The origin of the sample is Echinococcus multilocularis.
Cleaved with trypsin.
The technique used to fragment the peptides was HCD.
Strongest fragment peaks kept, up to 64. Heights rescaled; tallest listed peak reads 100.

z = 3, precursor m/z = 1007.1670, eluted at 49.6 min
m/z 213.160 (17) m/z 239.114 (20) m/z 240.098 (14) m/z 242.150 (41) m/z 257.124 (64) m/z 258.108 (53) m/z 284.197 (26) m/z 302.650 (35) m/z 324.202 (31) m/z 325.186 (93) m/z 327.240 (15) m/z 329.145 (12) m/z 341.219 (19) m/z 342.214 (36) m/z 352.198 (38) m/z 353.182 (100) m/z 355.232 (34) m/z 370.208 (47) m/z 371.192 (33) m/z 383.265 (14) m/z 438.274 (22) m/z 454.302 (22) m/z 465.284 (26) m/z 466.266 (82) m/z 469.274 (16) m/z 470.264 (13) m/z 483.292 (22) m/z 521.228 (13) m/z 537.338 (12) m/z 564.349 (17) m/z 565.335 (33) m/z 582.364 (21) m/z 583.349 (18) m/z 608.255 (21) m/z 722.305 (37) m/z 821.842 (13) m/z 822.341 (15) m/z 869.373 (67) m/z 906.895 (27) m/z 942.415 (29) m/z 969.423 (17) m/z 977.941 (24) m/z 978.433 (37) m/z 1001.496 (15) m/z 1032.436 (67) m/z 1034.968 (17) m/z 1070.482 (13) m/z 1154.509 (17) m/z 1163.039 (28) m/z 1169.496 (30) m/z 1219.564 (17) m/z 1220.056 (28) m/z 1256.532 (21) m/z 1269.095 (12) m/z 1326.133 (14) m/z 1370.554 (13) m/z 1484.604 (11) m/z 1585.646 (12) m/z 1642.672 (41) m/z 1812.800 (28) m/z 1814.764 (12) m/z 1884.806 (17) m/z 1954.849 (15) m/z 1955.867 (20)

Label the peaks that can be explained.
521.228: y3 +C[+57.0215]WR, 608.255: y4 +S, 722.305: y5 +N, 869.373: y6 +F, 1032.436: y7 +Y, 1169.496: y8 +H, 1256.532: y9 +S, 1370.554: y10 +N, 1484.604: y11 +N, 1585.646: y12 +T, 1642.672: y13 +G, 821.842: y13 2+, 1812.800: y15 +GL, 906.895: y15 2+, 942.415: y16 2+ +A, 1954.849: y17 +A, 977.941: y17 2+, 1163.039: y21 2+, 1219.564: y22 2+ +I, 1269.095: y23 2+ +V, 257.124: b3 +QAG, 370.208: b4 +I, 483.292: b5 +L, 582.364: b6 +V, 969.423: y17-NH3 2+, 1154.509: y21-NH3 2+, 239.114: b3-H2O, 240.098: b3-NH3, 352.198: b4-H2O, 353.182: b4-NH3, 465.284: b5-H2O, 466.266: b5-NH3, 564.349: b6-H2O, 565.335: b6-NH3, 342.214: a4, 1001.496: precursor-NH3 3+, 213.160: internal LV, 242.150: internal AGI, 258.108: internal GEA, 284.197: internal GIL, 355.232: internal AGIL, 371.192: internal IGEA, 383.265: internal GILV, 822.341: y13 2+ isotope, 1220.056: y22 2+ isotope, 1955.867: y17 isotope

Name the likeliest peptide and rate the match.
QAGILVIGEAIAAGLGTNNSHYFNSC[+57.0215]WR (confident, 99%)

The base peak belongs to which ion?
The m/z 353.182 peak is b4-NH3, meaning the first 4 residues (QAGI), charge 1+ after loss of ammonia.

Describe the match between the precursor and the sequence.
Theoretical m/z 1007.1663; mass error +0.7 ppm.